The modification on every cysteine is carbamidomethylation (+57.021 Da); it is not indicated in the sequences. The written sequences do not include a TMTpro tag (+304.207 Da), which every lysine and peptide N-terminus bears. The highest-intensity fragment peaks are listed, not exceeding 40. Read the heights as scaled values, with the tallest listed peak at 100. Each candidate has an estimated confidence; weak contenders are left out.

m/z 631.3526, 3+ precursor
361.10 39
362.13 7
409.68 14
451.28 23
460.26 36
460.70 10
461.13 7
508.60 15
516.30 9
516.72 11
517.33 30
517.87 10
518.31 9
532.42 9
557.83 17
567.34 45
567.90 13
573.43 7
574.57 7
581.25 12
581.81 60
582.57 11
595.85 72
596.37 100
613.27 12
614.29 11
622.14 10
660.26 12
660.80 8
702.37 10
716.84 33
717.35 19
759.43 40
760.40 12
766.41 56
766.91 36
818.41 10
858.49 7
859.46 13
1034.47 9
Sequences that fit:
1) LGETLTDVGELVWR	fairly confident, 90%
PTMs: only the fixed ones
Chemical formula: C79[13C]7H139N19[15N]2O26
Precursor error: -0.8 ppm
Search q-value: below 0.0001
Protein's organism: Streptomyces formicae
Order not shown by the fragments: L1-L5, T6-D7
Fragment matches:
  361.10 y2+
  362.13 y2+ isotope
  460.26 y3+
  567.34 b8++
  573.43 y4+
  595.85 b9++
  660.26 b10++
  702.37 y5+
  716.84 b11++
  759.43 y6+
  760.40 y6+ isotope
  766.41 b12++
  818.41 b5+
  858.49 y7+
  859.46 b13++
  1034.47 b7+

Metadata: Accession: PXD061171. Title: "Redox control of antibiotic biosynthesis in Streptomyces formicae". The sample was taken from Streptomyces formicae. Sample details: material: whole-cell biomass; medium: SFM agar; time: 5 days growth. The protein sample was treated with trypsin for digestion. The measurements used Orbitrap Eclipse as the mass spectrometer and CID for fragmentation. Fragment tolerance: 0.5 m/z.